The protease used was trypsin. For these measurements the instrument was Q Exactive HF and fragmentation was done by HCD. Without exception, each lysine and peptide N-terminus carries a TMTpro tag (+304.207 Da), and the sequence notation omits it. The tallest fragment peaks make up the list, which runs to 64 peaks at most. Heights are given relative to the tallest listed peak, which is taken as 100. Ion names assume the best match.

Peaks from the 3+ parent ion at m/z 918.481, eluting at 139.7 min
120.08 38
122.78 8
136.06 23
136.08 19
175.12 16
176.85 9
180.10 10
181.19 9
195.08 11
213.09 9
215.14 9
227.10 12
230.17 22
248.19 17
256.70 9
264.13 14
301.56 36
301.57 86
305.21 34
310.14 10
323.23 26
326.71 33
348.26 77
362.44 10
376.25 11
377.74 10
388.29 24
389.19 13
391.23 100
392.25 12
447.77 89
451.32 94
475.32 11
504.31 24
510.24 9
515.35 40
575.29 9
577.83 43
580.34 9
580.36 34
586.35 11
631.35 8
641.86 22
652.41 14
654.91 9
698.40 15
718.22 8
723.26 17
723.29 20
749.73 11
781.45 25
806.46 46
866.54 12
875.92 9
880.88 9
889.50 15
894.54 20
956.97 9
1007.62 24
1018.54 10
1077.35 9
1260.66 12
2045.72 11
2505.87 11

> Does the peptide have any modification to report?
Yes, the peptide has oxidation on M7 and phosphorylation on T13.

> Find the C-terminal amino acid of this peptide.
Lysine, symbol K.

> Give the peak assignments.
y1 at 451.32; y2 at 580.36; y4 at 806.46; b2 at 515.35; b3 at 652.41; b3^2 at 326.71; b4 at 781.45; b4^2 at 391.23; b5 at 894.54; b5^2 at 447.77; b6 at 1007.62; b6^2 at 504.31; b7^2 at 577.83; b8^2 at 641.86; b9^2 at 698.40; y5-H3PO4 at 889.50; y6-H3PO4 at 1018.54; y8-H3PO4 at 1260.66; a5 at 866.54; internal PE at 227.10; internal IM[Oxidation]Q at 389.19; cleaved tag at 305.21

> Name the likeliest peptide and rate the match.
PLHELIM[Oxidation]QLLEET[Phospho]PEEK
Conf.: 99%
Competing matches: -

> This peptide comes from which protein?
Platelet-activating factor acetylhydrolase IB subunit alpha2 (Pafah1b2, Q61206), residues 208 to 224.